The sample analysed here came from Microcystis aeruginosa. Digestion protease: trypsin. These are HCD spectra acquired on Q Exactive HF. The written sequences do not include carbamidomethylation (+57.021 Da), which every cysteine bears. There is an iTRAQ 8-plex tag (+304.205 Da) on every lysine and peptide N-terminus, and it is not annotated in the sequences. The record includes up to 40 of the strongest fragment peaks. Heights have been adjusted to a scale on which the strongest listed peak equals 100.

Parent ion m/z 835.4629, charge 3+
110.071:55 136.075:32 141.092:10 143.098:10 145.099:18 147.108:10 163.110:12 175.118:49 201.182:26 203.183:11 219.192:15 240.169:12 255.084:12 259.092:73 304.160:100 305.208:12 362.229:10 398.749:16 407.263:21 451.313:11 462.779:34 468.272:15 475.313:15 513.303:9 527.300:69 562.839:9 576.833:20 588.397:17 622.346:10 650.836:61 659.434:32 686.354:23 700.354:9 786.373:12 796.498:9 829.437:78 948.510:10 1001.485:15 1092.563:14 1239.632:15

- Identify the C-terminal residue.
  That is arginine (R).

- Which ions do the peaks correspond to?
  175.118 y1+ +R, 948.510 y8+, 1092.563 y10+ +GS, 1239.632 y11+ +F, 362.229 b1+ +G, 475.313 b2+ +L, 588.397 b3+ +I, 659.434 b4+ +A, 796.498 b5+ +H, 398.749 b5++, 462.779 b6++ +Q, 527.300 b7++ +E, 576.833 b8++ +V, 110.071 imm. H, 136.075 imm. Y, 305.208 intact tag

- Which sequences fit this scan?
  GLIAHQEVIFGSPGEIYTLR
Estimated probability: 0.99